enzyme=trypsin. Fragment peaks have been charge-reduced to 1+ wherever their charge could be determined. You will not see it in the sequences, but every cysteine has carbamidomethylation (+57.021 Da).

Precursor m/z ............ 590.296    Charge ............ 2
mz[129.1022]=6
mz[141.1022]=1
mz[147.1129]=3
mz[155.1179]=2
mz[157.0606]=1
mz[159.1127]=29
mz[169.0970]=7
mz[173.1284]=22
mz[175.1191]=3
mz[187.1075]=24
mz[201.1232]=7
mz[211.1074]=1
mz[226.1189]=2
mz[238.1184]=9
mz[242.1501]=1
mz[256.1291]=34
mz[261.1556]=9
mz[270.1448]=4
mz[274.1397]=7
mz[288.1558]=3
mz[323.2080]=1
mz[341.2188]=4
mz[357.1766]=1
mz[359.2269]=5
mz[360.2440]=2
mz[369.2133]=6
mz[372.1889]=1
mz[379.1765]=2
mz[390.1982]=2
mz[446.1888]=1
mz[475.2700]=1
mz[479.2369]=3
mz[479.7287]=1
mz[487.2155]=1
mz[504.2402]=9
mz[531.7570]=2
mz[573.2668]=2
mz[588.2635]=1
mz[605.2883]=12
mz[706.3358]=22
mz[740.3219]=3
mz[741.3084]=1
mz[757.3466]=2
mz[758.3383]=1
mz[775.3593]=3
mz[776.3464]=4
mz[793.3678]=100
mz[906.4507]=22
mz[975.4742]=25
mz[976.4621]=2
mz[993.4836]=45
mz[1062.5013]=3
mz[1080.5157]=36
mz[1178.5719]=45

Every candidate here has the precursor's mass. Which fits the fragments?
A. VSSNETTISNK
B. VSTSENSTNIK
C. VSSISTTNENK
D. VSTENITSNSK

Candidate C: VSSISTTNENK. The b and y ion matches total 7 for A, 5 for B, 12 for C and 5 for D.

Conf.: 99%
Peaks accounted for: y1-18 (129.1022), y1 (147.1129), a2 (159.1127), b2-18 (169.0970), internal SI-28 (173.1284), b2 (187.1075), internal SI (201.1232), b3-18 (256.1291), y2 (261.1556), internal SSI-18 (270.1448), b3 (274.1397), internal SSI (288.1558), b4-18 (369.2133), y3-18 (372.1889), y3 (390.1982), internal TTNE (446.1888), y4-17 (487.2155), y4 (504.2402), y10-18^2 (531.7570), y5-17 (588.2635), y5 (605.2883), y6 (706.3358), y7-18 (775.3593), y7-17 (776.3464), y7 (793.3678), y8 (906.4507), y9-18 (975.4742), y9-17 (976.4621), y9 (993.4836), y10-18 (1062.5013), y10 (1080.5157)